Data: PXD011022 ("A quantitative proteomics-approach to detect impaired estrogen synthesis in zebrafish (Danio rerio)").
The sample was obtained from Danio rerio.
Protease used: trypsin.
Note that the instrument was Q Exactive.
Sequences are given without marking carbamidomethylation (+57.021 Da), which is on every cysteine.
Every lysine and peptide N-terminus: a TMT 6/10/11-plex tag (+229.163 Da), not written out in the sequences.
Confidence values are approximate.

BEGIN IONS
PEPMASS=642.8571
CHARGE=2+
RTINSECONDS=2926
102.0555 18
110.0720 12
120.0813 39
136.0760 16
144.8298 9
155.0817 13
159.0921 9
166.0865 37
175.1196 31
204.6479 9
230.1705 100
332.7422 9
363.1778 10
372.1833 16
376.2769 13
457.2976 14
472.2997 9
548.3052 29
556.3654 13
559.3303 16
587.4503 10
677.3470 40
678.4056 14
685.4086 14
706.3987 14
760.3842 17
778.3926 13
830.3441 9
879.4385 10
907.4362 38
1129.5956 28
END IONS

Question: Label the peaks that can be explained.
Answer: y1 at 175.12 | b2 at 472.30 | b3 at 559.33 | b4 at 706.40 | a4 at 678.41 | imm. E at 102.06 | imm. F at 120.08 | imm. Y at 136.08 | tag ion at 230.17

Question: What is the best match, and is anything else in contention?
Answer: LESFYIQR [fairly confident]